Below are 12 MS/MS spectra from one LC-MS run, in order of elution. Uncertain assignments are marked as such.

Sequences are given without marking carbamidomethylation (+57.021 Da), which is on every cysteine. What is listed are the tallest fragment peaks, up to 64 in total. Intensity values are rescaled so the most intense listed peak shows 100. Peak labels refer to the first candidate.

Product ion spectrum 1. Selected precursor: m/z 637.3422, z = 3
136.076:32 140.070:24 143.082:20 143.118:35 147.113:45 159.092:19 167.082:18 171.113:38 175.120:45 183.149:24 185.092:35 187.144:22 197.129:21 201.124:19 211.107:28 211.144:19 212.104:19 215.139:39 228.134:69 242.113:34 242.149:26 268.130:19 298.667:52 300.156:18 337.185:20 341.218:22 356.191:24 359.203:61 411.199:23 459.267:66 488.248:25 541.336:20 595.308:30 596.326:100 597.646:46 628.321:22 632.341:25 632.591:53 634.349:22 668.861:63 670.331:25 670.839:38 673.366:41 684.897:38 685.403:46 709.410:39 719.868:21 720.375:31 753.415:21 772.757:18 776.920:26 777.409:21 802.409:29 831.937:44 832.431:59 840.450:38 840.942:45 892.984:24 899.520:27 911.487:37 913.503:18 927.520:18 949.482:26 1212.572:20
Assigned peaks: y1 at 175.120, y3 at 359.203, y4 at 488.248, y6 at 673.366, y6^2 at 337.185, y7 at 802.409, y8 at 949.482, y11^2 at 670.331, y12^2 at 719.868, y14^2 at 840.450, b2 at 228.134, b3 at 356.191, y5-NH3^2 at 300.156, y14-NH3^2 at 831.937, b2-NH3 at 211.107, int QLV at 341.218, y11^2 13C at 670.839, y12^2 13C at 720.375
Best match: VQQLVKDFFEGKEPSR selected as M+3
How sure: 99%
Could also be: none in contention
Elemental formula: C86H135N23O26
From protein: Endoplasmic reticulum chaperone BIP (NEMVEDRAFT_v1g216823, A7SSL5)
Taxon: Nematostella vectensis

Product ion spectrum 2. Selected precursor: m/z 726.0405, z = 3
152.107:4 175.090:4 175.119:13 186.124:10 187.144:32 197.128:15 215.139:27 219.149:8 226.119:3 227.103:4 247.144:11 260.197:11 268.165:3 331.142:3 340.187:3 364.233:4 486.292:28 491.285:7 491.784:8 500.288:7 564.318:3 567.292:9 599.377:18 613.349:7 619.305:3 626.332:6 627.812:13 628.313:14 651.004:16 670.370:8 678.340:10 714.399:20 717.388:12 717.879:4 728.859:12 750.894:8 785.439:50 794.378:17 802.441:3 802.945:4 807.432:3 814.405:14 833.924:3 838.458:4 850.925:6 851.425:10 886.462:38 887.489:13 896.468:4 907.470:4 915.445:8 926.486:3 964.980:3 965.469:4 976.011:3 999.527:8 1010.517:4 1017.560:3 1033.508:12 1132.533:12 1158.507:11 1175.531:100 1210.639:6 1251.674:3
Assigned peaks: y1 at 175.119, y12^2 at 627.812, y13^2 at 678.340, y14^2 at 728.859, y15^2 at 794.378, y16^2 at 850.925, y17^2 at 915.445, y18^2 at 964.980, b2 at 247.144, y12-NH3^2 at 619.305, a2 at 219.149, y12^2 13C at 628.313, y16^2 13C at 851.425
Best match: VFVELMTTPPAGSSESRNPR selected as M+1
How sure: 90%
Could also be: none in contention
Elemental formula: C93H151N27O31S
From protein: RRM domain-containing protein (NEMVEDRAFT_v1g245351, A7SHQ6)
Taxon: Nematostella vectensis

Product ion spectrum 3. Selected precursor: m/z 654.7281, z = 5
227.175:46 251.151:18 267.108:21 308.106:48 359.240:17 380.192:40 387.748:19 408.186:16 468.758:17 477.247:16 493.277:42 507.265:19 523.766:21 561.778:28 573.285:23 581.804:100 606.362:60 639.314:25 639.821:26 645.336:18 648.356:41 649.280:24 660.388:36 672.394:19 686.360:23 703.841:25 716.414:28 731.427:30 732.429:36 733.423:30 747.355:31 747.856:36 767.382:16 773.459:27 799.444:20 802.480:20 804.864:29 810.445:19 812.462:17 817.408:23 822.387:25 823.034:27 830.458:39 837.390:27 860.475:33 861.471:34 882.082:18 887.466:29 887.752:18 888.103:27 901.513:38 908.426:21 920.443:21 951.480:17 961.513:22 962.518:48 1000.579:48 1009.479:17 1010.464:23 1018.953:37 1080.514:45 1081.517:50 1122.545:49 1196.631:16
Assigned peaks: y5 at 573.285, y6 at 686.360, y7 at 799.444, y8^2 at 468.758, y10^2 at 581.804, y11^2 at 639.314, y12^2 at 703.841, y13^2 at 747.355, y14^2 at 804.864, y18^2 at 1018.953, y22^3 at 822.387, y24^3 at 887.752, b2 at 227.175, b4 at 493.277, b5 at 606.362, b7 at 802.480, b16^2 at 887.466, parent^4 at 817.408, int LEH at 380.192, int EHLP at 477.247, y11^2 13C at 639.821, y13^2 13C at 747.856
Best match: ILEHLPVSNVKPDSEDSEDPEHLLTHMGK selected as M+3
How sure: 98%
Could also be: none in contention
Elemental formula: C141H224N38O49S
From protein: Probable ATP-dependent RNA helicase DDX23 (NEMVEDRAFT_v1g228991, A7RYA5)
Taxon: Nematostella vectensis

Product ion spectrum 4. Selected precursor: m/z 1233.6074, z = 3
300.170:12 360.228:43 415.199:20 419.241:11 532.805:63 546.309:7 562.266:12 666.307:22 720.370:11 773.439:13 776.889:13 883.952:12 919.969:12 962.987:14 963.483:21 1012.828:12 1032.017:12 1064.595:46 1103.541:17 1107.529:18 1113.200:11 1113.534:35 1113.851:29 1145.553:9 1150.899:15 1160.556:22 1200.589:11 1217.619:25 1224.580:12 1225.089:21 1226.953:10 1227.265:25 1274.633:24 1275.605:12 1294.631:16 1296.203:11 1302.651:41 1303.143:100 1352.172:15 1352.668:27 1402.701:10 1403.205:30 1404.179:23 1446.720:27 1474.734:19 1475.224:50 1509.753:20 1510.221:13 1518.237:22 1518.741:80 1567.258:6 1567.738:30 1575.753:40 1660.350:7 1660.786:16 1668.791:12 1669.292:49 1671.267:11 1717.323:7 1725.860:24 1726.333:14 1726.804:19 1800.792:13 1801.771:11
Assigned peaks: y3 at 419.241, y6 at 773.439, y8 at 1064.595, y8^2 at 532.805, y12^2 at 776.889, y14^2 at 883.952, y16^2 at 962.987, y19^2 at 1103.541, y20^2 at 1160.556, y23^2 at 1302.651, y24^2 at 1352.172, y25^2 at 1402.701, y27^2 at 1474.734, y28^2 at 1518.237, y29^2 at 1575.753, y30^2 at 1668.791, b3 at 360.228, b4 at 546.309, y29-NH3^2 at 1567.258, int LWD at 415.199, int FLWD at 562.266, y16^2 13C at 963.483, y23^2 13C at 1303.143, y24^2 13C at 1352.668, y25^2 13C at 1403.205, y27^2 13C at 1475.224, y28^2 13C at 1518.741, y30^2 13C at 1669.292
Best match: VFLWDSGSTVGNLNGSHSATINCVDYKPTRPFR selected as M+3
How sure: 90%
Could also be: none in contention
Elemental formula: C163H247N47O50S
From protein: Actin-interacting protein 1 (NEMVEDRAFT_v1g164461, A7RZB4)
Taxon: Nematostella vectensis

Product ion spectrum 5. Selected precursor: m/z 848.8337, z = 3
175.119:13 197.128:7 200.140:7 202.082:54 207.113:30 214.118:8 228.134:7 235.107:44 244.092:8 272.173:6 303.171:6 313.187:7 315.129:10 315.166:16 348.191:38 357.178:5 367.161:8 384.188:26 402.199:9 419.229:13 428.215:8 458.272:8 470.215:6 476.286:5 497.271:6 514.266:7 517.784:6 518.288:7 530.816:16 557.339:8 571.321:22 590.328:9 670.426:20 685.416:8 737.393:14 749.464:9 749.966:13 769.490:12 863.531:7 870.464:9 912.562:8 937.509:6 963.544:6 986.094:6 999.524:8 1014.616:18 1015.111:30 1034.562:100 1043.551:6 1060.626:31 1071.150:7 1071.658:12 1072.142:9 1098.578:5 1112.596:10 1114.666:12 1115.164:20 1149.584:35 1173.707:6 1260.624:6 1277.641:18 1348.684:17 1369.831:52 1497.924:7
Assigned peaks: y1 at 175.119, y4 at 458.272, y5 at 557.339, y6 at 670.426, y7 at 769.490, y10 at 1060.626, y10^2 at 530.816, y11 at 1173.707, y13 at 1369.831, y13^2 at 685.416, y14 at 1497.924, y14^2 at 749.464, y17^2 at 912.562, y18^2 at 986.094, y19^2 at 1014.616, y20^2 at 1071.150, y21^2 at 1114.666, b2 at 202.082, b3 at 315.166, b4 at 402.199, b4-H2O at 384.188, b5-H2O at 497.271, y14^2 13C at 749.966, y19^2 13C at 1015.111, y20^2 13C at 1071.658, y21^2 13C at 1115.164
Best match: SNLSIGFVNIKPVLPGHVLVSPVR selected as M+2
How sure: 99%
Could also be: none in contention
Elemental formula: C118H196N32O30
From protein: bis(5'-adenosyl)-triphosphatase (NEMVEDRAFT_v1g175004, A7SWA8)
Taxon: Nematostella vectensis

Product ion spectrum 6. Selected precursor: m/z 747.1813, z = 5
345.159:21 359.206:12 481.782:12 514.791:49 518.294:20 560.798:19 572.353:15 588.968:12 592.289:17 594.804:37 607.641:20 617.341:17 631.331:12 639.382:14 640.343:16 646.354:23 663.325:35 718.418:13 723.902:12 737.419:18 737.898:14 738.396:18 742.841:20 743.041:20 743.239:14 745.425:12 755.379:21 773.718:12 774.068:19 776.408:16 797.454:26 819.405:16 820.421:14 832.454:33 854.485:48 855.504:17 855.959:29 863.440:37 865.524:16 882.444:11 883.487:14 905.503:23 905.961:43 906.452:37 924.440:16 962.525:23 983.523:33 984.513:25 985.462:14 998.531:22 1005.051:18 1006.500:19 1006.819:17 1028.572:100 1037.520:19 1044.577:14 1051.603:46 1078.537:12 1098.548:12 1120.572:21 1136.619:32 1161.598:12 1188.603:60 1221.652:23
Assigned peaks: y5 at 572.353, y7 at 797.454, y8 at 854.485, y9 at 983.523, y10 at 1120.572, y10^2 at 560.798, y13^2 at 723.902, y16^2 at 905.961, y22^3 at 773.718, y23^3 at 819.405, y28^3 at 1006.500, b8 at 883.487, b9 at 998.531, b10 at 1161.598, b16^2 at 882.444, b17^3 at 607.641, b14-H2O^2 at 776.408, a8 at 855.504
Best match: KALWDVGLDYLHGTGHGVGCFLNVHEGPQGINLR selected as M+2
How sure: 85%
Could also be: none in contention
Elemental formula: C167H253N49O47S
From protein: Xaa-Pro aminopeptidase 1 (NEMVEDRAFT_v1g173120, A7SQ75)
Taxon: Nematostella vectensis

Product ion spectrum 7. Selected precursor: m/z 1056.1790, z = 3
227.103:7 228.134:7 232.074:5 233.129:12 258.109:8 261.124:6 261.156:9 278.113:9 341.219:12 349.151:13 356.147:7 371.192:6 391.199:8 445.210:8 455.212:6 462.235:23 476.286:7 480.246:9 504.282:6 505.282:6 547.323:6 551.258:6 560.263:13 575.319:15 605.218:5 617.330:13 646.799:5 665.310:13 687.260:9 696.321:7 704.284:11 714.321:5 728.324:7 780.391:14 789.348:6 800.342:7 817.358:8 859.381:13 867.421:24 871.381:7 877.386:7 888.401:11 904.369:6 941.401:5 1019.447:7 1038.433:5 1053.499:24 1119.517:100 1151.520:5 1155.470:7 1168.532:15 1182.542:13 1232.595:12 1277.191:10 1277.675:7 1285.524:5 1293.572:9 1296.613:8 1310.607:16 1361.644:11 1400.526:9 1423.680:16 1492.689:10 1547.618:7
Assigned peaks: y5 at 617.330, y6 at 780.391, y7 at 867.421, y8 at 1053.499, y9 at 1182.542, y10 at 1310.607, y11 at 1423.680, b3 at 341.219, b4 at 504.282, b5 at 575.319, y10-NH3 at 1293.572, y10-H2O^2 at 646.799, a4 at 476.286, a5 at 547.323, int NYA at 349.151, int IQE at 371.192, int LNY at 391.199, int LNYA at 462.235, int PGPLD at 480.246, b4 13C at 505.282
Best match: ILNYAPGPLDTDMNNIIQEWSYNQEVK selected as M+1
How sure: 80%
Could also be: ILNYAPGPLDTDMN[+0.9840]NIIQEWSYNQEVK (prob. 5%)
From protein: Sepiapterin reductase (NEMVEDRAFT_v1g161481, A7RQ68)
Taxon: Nematostella vectensis

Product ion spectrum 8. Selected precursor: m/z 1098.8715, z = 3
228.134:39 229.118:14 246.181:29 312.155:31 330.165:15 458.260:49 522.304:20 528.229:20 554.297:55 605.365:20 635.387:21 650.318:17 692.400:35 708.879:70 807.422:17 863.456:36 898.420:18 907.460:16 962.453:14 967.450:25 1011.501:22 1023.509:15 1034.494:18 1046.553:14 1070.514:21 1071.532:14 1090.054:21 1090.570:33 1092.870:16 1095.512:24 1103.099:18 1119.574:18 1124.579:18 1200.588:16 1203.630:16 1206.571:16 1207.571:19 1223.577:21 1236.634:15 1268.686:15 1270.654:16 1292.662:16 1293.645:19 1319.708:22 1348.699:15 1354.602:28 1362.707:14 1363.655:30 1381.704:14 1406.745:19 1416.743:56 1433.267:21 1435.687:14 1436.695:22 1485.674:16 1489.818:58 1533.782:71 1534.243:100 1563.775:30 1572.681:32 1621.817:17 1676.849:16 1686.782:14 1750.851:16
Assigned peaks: y2 at 246.181, y5 at 605.365, y6 at 692.400, y7 at 807.422, y8 at 967.450, y9 at 1095.512, y10 at 1223.577, y11 at 1354.602, y12 at 1485.674, y13 at 1572.681, y24^2 at 1435.687, b2 at 228.134, parent-NH3^3 at 1092.870
Best match: QVPVDTDLQEIIKEISMMQQCDSPYVVK selected as M+1
How sure: 55%
Could also be: Q[+0.9840]VPVDTDLQEIIKEISMMQQCDSPYVVK (prob. 20%); QVPVDTDLQ[+0.9840]EIIKEISMMQQCDSPYVVK (prob. 5%)
From protein: non-specific serine/threonine protein kinase (NEMVEDRAFT_v1g241948, A7S0A9)
Taxon: Nematostella vectensis

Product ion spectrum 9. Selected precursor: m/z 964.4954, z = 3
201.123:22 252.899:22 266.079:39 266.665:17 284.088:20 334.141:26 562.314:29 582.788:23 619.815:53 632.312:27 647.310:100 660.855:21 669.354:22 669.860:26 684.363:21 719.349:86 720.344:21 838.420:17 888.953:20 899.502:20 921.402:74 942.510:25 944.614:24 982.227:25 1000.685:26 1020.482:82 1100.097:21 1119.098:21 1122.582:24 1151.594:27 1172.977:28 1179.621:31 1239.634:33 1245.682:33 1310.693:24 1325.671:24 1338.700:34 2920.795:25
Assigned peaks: y5 at 632.312, y6 at 719.349, y8 at 921.402, y9 at 1020.482, y21^2 at 1119.098, b12^2 at 562.314, b13^2 at 619.815, b14^2 at 669.354, b14^2 13C at 669.860
Best match: GSVLASHTSALVDVLFSALVSDSPSLCR selected as M+3
How sure: 90%
Could also be: none in contention
Elemental formula: C125H206N34O42S
From protein: MMS19 nucleotide excision repair protein (NEMVEDRAFT_v1g212030, A7SGP8)
Taxon: Nematostella vectensis

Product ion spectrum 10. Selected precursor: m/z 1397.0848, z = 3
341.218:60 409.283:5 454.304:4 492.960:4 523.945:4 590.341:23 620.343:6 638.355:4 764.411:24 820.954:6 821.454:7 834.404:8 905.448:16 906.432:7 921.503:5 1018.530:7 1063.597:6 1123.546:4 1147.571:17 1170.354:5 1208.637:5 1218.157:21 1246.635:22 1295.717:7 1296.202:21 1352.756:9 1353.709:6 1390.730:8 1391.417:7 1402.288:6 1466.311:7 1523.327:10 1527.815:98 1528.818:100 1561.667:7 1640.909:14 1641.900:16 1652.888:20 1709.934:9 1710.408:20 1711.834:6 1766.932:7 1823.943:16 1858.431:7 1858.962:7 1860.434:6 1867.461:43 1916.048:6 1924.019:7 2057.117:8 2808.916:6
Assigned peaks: y4 at 590.341, y6 at 834.404, y7 at 905.448, y8 at 1018.530, y9 at 1147.571, y10 at 1246.635, y13 at 1527.815, y13^2 at 764.411, y14 at 1640.909, y14^2 at 820.954, y18 at 2057.117, y21^2 at 1218.157, y23^2 at 1296.202, y24^2 at 1352.756, y25^2 at 1402.288, y26^2 at 1466.311, y27^2 at 1523.327, y29^2 at 1652.888, y30^2 at 1710.408, y31^2 at 1766.932, y32^2 at 1823.943, y33^2 at 1867.461, y34^2 at 1924.019, b3 at 341.218, b4 at 454.304, b30^2 at 1641.900, y33-H2O^2 at 1858.431, y33-NH3^2 at 1858.962, b6-NH3 at 638.355, b22-H2O^2 at 1208.637, parent-NH3^3 at 1390.730, y14^2 13C at 821.454, y13 13C at 1528.818
Best match: LNIISNLDCVNQVIGVHQLSQ[+0.9840]SLLPAIVELAEDTKWR selected as M+2
How sure: 60%
Could also be: LNIISNLDCVNQVIGVHQ[+0.9840]LSQSLLPAIVELAEDTKWR selected as M+2 (prob. 30%)
From protein: Phosphatase PP2A regulatory subunit A/Splicing factor 3B subunit 1-like HEAT repeat domain-containing protein (NEMVEDRAFT_v1g237453, A7SRI7)
Taxon: Nematostella vectensis

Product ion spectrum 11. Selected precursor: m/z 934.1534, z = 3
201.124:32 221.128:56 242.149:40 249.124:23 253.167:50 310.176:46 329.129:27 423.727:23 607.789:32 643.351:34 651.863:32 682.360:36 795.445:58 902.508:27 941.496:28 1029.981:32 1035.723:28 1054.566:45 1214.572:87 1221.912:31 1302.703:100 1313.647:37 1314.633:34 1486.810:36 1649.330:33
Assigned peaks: y2 at 310.176, y5 at 682.360, y6 at 795.445, y9 at 1214.572, y9^2 at 607.789, y10 at 1313.647, b2 at 249.124, b8 at 902.508, b12 at 1302.703, b12^2 at 651.863, b14 at 1486.810, b12-NH3^2 at 643.351, a2 at 221.128, int VT at 201.124, int LQ at 242.149
Best match: TFLVGERVTLADIAVCCVLQMLYK selected as M+1
How sure: 90%
Could also be: none in contention
Elemental formula: C125H207N31O35S3
From protein: Elongation factor 1-gamma (NEMVEDRAFT_v1g178546, A7RIW1)
Taxon: Nematostella vectensis

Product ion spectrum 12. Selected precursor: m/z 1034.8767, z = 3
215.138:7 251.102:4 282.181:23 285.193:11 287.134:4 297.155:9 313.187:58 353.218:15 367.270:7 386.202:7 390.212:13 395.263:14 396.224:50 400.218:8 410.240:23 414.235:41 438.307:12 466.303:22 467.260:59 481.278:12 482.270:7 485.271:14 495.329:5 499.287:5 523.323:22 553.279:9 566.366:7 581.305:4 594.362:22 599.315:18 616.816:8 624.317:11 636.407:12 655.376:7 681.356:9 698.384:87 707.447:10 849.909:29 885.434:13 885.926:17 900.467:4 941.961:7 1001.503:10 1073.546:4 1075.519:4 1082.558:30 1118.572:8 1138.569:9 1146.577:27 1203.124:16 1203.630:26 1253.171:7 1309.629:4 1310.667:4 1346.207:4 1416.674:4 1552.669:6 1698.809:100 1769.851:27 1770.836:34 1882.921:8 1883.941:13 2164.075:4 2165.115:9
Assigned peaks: y3 at 390.212, y4 at 553.279, y5 at 624.317, y7 at 900.467, y8 at 1001.503, y9 at 1138.569, y11 at 1416.674, y14 at 1698.809, y14^2 at 849.909, y15 at 1769.851, y15^2 at 885.434, y16 at 1882.921, y16^2 at 941.961, y19 at 2164.075, y19^2 at 1082.558, y21^2 at 1146.577, y22^2 at 1203.124, b3 at 313.187, b4 at 414.235, b5 at 485.271, b6 at 599.315, b7 at 698.384, y19-H2O^2 at 1073.546, b4-H2O at 396.224, b5-H2O at 467.260, b6-H2O at 581.305, b7-NH3 at 681.356, a3 at 285.193, int LT at 215.138, int PAL at 282.181, int TAN at 287.134, int GAPA at 297.155, int APAL at 353.218, int TANV at 386.202, int PALL at 395.263, int LTAN at 400.218, int PALLA at 466.303, y22^2 13C at 1203.630
Best match: [+43.0058]-GVLTANVLGAPALLAPGQFMHTLYAYGWK
How sure: 90%
Could also be: none in contention
Elemental formula: C146H220N36O37S

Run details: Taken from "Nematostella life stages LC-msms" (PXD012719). Sample species: Nematostella vectensis. The study compares proteomes, especially toxin abundances, across life stages of the sea anemone Nematostella vectensis. Unfertilized eggs (4 replicates) were re-run separately from other stages to avoid carry-over of abundant adult toxins, and one adult female sample was re-run for comparability with the earlier dataset. Protein digestion was performed with trypsin. The mass spectrometer used was Q Exactive, with HCD as the fragmentation method.